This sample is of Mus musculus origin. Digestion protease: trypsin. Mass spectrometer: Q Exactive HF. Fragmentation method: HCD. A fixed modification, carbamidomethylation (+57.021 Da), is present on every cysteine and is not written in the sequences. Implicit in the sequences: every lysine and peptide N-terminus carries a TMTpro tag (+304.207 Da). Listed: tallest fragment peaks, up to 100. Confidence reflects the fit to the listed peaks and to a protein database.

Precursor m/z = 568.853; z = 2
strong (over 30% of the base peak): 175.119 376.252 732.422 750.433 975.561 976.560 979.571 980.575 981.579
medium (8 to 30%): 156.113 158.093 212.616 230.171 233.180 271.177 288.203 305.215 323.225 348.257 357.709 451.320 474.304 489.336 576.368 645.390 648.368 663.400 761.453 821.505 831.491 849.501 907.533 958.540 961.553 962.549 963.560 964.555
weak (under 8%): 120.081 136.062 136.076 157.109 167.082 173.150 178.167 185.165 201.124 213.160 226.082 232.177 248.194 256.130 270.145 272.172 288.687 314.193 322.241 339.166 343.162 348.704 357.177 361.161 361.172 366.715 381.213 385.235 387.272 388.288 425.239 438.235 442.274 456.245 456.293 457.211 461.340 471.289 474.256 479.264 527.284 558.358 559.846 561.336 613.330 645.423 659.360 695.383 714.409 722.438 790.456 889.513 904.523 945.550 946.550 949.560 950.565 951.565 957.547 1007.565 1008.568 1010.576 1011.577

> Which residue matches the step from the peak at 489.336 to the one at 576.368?
They sit 87.032 apart, and that matches serine (S) (residue mass 87.032).

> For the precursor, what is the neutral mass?
The value is 1135.691 Da, the product of (m/z − 1.00728) and 2.

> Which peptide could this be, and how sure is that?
{"ALSSSVIR": "very high, 99%"}

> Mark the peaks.
y1 175.119; b5 750.433; b5-H2O 732.422; b1 376.252; b2 489.336; y2-NH3 271.177; whole tag 305.215; y1-NH3 158.093; b6-H2O 831.491; y7 761.453; b4 663.400; b4-H2O 645.390; b6 849.501; a1 348.257; b3 576.368; y6 648.368; y2 288.203; y4 474.304; a6 821.505; y3 387.272; y5 561.336; a5 722.438; p-H2O^2 559.846; int SSSV 361.172; y1-H2O 157.109; b3-H2O 558.358; y4-H2O 456.293; a2 461.340

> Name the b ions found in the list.
b1, b2, b3, b4, b5 and b6.

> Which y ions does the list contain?
y1, y2, y3, y4, y5, y6 and y7.